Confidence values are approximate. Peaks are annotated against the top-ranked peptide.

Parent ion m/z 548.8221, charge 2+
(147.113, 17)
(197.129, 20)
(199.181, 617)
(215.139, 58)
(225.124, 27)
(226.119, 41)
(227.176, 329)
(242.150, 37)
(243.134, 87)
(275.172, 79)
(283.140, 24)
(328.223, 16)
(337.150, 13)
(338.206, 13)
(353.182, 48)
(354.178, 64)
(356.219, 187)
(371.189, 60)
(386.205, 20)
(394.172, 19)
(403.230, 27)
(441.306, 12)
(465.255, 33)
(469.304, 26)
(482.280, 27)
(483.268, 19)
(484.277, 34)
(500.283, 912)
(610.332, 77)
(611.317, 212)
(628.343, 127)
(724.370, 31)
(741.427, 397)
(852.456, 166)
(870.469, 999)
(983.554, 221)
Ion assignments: 147.113 y1 +K, 275.172 y3 +GA, 403.230 y4 +Q, 500.283 y5 +P, 628.343 y6 +Q, 741.427 y7 +L, 870.469 y8 +E, 983.554 y9 +L, 227.176 b2 +LL, 356.219 b3 +E, 469.304 b4 +L, 386.205 y4-NH3, 611.317 y6-NH3, 852.456 y8-H2O, 338.206 b3-H2O, 199.181 a2, 328.223 a3, 441.306 a4, 215.139 LE-CO internal, 225.124 LE-H2O internal, 226.119 QP internal, 242.150 LQ internal, 243.134 LE internal, 283.140 PQG internal, 354.178 QPQ internal, 484.277 LELQ internal
Candidate: LLELQPQGAK
Estimated confidence: very strong, 99%
Lower-ranked matches: none
Formula: C49H85N13O15; Monoisotopic mass: 1095.6288 Da; Precursor error: +0.8 ppm; Explained intensity: 93%; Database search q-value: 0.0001; Measured neutral mass: 1095.630 Da; Stretches of unproven order: G8-A9

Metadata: Organisms in this study: Spodoptera frugiperda and Trichoplusia ni. Experimental condition: strain: High Five; material: cells; extract: tryptic peptides, high pH reversed-phase prefractionated; method: MaxQuant Andromeda peak list, HCD FTMS. The proteins underwent trypsin digestion. Fragment peaks have been charge-reduced to 1+ wherever their charge could be determined.